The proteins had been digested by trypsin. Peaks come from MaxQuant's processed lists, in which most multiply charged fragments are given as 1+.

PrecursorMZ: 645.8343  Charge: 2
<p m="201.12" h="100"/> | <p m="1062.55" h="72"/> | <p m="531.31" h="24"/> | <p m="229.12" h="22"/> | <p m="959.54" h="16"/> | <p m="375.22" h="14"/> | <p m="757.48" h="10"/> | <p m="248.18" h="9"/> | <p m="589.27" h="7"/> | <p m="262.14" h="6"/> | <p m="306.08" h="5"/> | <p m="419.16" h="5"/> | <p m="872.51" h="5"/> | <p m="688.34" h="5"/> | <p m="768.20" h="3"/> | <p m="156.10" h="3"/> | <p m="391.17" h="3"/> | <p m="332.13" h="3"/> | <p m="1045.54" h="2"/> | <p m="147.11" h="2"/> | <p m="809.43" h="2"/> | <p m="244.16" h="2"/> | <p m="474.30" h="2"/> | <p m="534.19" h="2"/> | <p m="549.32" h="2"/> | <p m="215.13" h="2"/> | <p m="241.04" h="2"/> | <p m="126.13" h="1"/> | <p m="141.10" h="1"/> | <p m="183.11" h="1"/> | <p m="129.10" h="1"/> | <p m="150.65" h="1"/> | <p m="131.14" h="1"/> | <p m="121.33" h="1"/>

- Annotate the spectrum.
  147.11 y1; 262.14 y2; 375.22 y3; 474.30 y4; 531.31 y5; 757.48 y7; 872.51 y8; 959.54 y9; 1062.55 y10; 229.12 b2; 332.13 b3; 419.16 b4; 534.19 b5; 129.10 y1-H2O; 201.12 a2; 391.17 a4; 306.08 CSD internal

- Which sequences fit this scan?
  DICSDILGVLDK (very strong)